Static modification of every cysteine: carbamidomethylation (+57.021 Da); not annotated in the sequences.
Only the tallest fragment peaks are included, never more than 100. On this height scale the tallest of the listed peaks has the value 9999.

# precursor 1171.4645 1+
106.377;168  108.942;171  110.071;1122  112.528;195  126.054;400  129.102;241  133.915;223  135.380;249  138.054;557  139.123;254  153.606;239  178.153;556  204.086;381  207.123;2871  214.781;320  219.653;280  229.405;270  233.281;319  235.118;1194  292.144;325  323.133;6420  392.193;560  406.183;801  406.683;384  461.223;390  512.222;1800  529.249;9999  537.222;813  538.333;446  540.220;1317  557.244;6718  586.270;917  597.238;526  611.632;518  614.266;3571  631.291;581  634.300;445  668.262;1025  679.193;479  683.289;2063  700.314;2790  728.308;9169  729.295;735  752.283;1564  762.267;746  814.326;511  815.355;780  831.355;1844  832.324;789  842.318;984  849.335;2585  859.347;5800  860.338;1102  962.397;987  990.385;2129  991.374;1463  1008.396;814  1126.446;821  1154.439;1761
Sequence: [Gln->pyro-Glu]-QPNPHGNMMY (99%)
Modifications: cyclisation to pyroglutamate on the N-terminus
Elemental formula: C50H70N14O15S2
Monoisotopic mass: 1170.4586 Da
Intensity explained: 76%
Bonds covered: 7 of 9
Source protein: Histone acetyltransferase KAT6A (KAT6A, Q92794)
Residues: 1969-1978
Stretches of unproven order: Q1-N3
Annotation: 752.283 y6; 849.335 y7; 323.133 b3; 557.244 b5; 614.266 b6; 728.308 b7; 859.347 b8; 990.385 b9; 540.220 b5-NH3; 597.238 b6-NH3; 842.318 b8-NH3; 529.249 a5; 586.270 a6; 700.314 a7; 831.355 a8; 962.397 a9; 1154.439 prec-NH3; 207.123 int. PH-CO; 235.118 int. PH; 406.183 int. NPHG; 537.222 int. PHGNM; 668.262 int. PHGNMM; 110.071 imm H

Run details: Sample details: organism: Homo sapiens infected with Mycobacterium bovis BCG; strain: THP-1; material: macrophage-like cells (PMA-differentiated); treatment: infection with BCG-GFP; extract: HLA class I-bound peptides (W6/32 immunoprecipitation); fraction: pooled odd HPLC fractions. Digestion: none; peptides measured without protease treatment. Spectra from Orbitrap Fusion Lumos.